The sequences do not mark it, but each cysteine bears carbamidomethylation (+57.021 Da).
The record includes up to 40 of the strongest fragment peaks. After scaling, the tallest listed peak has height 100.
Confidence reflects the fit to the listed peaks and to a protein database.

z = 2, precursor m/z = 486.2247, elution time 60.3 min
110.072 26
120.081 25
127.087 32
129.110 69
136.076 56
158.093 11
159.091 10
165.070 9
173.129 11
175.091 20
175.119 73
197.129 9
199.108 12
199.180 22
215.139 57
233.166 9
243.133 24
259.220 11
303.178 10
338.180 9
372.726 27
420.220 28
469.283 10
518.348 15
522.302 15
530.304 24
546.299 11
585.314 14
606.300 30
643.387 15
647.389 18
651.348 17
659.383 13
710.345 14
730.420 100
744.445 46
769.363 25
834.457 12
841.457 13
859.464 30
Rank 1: AMYWGTSR [very high, 98%]
Modifications: none
Monoisotopic mass: 970.4331 Da
Error: +1.8 ppm
Bonds covered: 4 of 7
Precursor neutral mass: 970.435 Da
Peak labels: 136.076 = imm Y, 158.093 = y(1)-NH3, 159.091 = imm W, 175.091 = a(2), 175.119 = y(1), 420.220 = y(4), 606.300 = y(5), 769.363 = y(6)

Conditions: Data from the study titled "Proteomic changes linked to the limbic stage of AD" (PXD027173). The analysed material came from Homo sapiens. The digest was prepared with trypsin. Instrument used: Q Exactive HF. Fragmentation used: HCD.